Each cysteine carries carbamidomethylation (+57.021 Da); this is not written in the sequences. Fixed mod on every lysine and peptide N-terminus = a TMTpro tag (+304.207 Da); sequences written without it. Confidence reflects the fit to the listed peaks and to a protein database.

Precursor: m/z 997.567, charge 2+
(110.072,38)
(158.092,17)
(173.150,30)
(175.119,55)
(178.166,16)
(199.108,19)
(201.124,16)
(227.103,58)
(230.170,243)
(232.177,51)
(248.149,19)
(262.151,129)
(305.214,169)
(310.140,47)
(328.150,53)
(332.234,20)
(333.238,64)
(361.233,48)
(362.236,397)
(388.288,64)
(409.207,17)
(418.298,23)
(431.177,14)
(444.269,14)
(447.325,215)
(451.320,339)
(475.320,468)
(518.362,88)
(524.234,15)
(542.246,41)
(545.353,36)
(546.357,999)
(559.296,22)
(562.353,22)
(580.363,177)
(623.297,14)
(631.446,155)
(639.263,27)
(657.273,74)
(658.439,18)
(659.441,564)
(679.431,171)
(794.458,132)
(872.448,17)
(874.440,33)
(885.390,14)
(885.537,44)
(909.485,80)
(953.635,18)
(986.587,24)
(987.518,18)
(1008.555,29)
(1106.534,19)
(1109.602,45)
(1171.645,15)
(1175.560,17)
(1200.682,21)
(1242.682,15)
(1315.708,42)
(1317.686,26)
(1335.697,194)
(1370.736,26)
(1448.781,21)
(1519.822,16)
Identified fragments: 451.320 (y(1)), 580.363 (y(2)), 679.431 (y(3)), 794.458 (y(4)), 909.485 (y(5)), 1008.555 (y(6)), 1109.602 (y(7)), 1335.697 (y(9)), 1448.781 (y(10)), 1519.822 (y(11)), 362.236 (b(1)), 475.320 (b(2)), 546.357 (b(3)), 659.441 (b(4)), 885.537 (b(6)), 986.587 (b(7)), 1200.682 (b(9)), 1315.708 (b(10)), 562.353 (y(2)-H2O), 1317.686 (y(9)-H2O), 447.325 (a(2)), 518.362 (a(3)), 631.446 (a(4)), 199.108 (internal PE-CO), 201.124 (internal TV), 227.103 (internal PE), 310.140 (internal PET-H2O), 328.150 (internal PET), 431.177 (internal TVDD), 542.246 (internal PETVD), 657.273 (internal PETVDD), 305.214 (tag ion)
Likeliest peptide: GIALPETVDDVEK (0.99)
PTMs: only the fixed ones; Elemental formula: C76[13C]14H150N16[15N]4O29; Theoretical neutral mass: 1993.1229 Da; Source protein: Solute carrier family 22 member 3 (SLC22A3, O75751); Position in protein: 522-534; Stretches of unproven order: P5-E6

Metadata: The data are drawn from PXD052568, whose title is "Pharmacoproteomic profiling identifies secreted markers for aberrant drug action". Organism(s): Homo sapiens. Conditions of this sample: strain: HepaRG. Peptides were produced with trypsin as the protease.